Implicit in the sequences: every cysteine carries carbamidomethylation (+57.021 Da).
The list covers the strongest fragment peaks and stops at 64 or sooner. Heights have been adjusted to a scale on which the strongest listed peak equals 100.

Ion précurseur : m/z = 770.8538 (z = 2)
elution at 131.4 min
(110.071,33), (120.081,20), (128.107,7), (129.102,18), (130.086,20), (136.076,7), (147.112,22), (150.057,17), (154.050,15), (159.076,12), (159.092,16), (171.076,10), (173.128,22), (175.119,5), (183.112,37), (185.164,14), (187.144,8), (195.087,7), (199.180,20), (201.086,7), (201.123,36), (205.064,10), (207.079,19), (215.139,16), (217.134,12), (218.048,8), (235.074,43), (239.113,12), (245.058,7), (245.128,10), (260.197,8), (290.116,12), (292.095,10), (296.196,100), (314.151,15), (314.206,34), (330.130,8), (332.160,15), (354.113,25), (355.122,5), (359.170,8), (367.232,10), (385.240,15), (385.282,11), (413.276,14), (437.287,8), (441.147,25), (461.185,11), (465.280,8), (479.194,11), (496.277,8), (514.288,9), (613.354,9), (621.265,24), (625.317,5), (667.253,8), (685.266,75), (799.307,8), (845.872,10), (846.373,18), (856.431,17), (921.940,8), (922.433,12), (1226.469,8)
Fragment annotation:
- 150.06: y_1 +M
- 207.08: y_2 +G
- 354.11: y_3 +M[+15.9949]
- 441.15: y_4 +S
- 685.27: y_6 +PF
- 799.31: y_7 +N
- 201.12: b_2 +VT
- 314.21: b_3 +L
- 413.28: b_4 +V
- 613.35: b_6 +AE
- 856.43: b_8 +EN
- 290.12: y_3-CH4SO
- 621.27: y_6-CH4SO
- 667.25: y_6-H2O
- 183.11: b_2-H2O
- 296.20: b_3-H2O
- 173.13: a_2
- 385.28: a_4
- 187.14: internal-TL-CO
- 201.09: internal-AE
- 205.06: internal-M[+15.9949]G
- 215.14: internal-TL
- 217.13: internal-PF-CO
- 235.07: internal-SM[+15.9949]
- 245.13: internal-PF
- 292.10: internal-SM[+15.9949]G
- 314.15: internal-PFS-H2O
- 330.13: internal-AEE
- 332.16: internal-PFS
- 359.17: internal-NPF
- 479.19: internal-PFSM[+15.9949]
- 120.08: immonium F
Sequence: VTLVAEENPFSM[+15.9949]GM
Probability: 98%
Modified residues: oxidation on M12
Molecular formula: C66H105N15O23S2
Monoisotopic mass: 1539.6949 Da
Share of listed intensity explained: 65%
Protein: Scinderin (Scin, Q60604)
Location: 263-276

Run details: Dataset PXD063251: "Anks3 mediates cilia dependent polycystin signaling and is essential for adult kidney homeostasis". The sample comes from Mus musculus. Sample details: strain: Pkd1 flox/flox; Pax8rtTA; TetOCre; material: primary kidney cell culture; extract: anti-Anks3 immunoprecipitate, 75 kDa gel band. The peptides result from digestion with trypsin. Mass spectrometer used: Q Exactive Plus.